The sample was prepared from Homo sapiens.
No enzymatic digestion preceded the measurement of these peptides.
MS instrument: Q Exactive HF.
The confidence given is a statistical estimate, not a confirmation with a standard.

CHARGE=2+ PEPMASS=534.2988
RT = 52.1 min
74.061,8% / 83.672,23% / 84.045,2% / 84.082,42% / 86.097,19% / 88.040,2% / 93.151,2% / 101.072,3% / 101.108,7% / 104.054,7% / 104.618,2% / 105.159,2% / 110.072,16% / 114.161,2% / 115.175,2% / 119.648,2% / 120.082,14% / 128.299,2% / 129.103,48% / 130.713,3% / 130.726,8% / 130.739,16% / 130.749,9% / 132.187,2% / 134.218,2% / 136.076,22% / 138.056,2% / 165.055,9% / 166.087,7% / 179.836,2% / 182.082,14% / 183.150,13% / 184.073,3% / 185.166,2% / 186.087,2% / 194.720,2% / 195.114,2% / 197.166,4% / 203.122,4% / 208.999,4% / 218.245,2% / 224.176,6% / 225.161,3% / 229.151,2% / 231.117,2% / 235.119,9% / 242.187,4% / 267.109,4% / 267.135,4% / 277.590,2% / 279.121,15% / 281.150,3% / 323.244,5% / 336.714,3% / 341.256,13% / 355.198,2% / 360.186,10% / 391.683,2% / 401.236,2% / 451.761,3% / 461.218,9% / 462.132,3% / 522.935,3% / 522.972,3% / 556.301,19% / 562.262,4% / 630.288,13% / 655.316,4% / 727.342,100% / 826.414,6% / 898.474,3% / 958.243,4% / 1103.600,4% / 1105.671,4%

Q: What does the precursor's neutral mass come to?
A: A neutral mass of 1066.583 Da follows from (m/z − 1.00728) × 2.

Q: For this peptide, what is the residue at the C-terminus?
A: Residue: phenylalanine (F).

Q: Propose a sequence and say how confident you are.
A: KLVPPHETF, probability 99%

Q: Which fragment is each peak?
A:
166.087  y1 +F
267.135  y2 +T
630.288  y5 +PHE
727.342  y6 +P
826.414  y7 +V
242.187  b2 +KL
341.256  b3 +V
336.714  b6(2+) +PPH
401.236  b7(2+) +E
451.761  b8(2+) +T
224.176  b2-H2O
225.161  b2-NH3
323.244  b3-H2O
101.108  a1
461.218  internal PPHE
562.262  internal PPHET
74.061  imm T
84.045  imm E-H2O
84.082  imm K-NH3
86.097  imm L/I
110.072  imm H
120.082  imm F

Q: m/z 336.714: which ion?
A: Identity of m/z 336.714: b6(2+) - the first 6 residues (KLVPPH), charge 2+.